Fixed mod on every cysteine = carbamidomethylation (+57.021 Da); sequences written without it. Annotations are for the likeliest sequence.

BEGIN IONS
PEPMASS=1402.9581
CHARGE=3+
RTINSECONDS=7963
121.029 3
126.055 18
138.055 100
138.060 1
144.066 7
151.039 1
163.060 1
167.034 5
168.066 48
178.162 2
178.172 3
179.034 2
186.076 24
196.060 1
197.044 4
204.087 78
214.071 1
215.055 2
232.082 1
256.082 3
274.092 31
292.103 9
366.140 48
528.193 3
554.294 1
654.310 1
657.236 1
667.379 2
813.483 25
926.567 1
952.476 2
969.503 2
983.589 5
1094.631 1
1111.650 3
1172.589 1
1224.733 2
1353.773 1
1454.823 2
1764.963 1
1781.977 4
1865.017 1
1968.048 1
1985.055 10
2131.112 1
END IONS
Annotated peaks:
y9 813.483
y10 +I 926.567
y11 +G 983.589
y12 +Q 1111.650
y13 +I 1224.733
y14 +E 1353.773
y15 +T 1454.823
b9 969.503
y12-NH3 1094.631
b6-NH3 654.310
b9-NH3 952.476
HexNAc fragment 138.055
HexNAc fragment 144.066
HexNAc-2H2O 168.066
HexNAc-H2O 186.076
HexNAc 204.087
NeuAc-H2O 274.092
NeuAc 292.103
HexHexNAc 366.140
Hex2HexNAc 528.193
HexHexNAcNeuAc 657.236
Y0 1781.977
Y1 1985.055
Y1+Fuc 2131.112
What it could be: {"NN(HexNAc5Hex6Fuc1NeuAc1)VTEIQGIPGAASGLIK": "90%"}
Mods: an N-glycan of composition HexNAc5Hex6Fuc1NeuAc1 on N2
Chemical formula: C170H284N28O93
Error: +4.0 ppm
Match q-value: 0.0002
Measured neutral mass: 4205.852 Da
Order taken from the database: N1-V3, P10-K18

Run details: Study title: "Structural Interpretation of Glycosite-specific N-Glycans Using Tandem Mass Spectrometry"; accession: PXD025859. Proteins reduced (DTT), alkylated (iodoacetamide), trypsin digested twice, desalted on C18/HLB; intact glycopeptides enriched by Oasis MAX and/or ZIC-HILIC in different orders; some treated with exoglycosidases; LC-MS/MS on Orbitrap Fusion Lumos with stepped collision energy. Conditions of this sample: organism: Mus musculus; material: brain; treatment: untreated; extract: C18 desalting, MAX then HILIC glycopeptide enrichment. The proteins underwent trypsin digestion. Tandem mass spectra were obtained on Orbitrap Fusion Lumos by means of HCD fragmentation.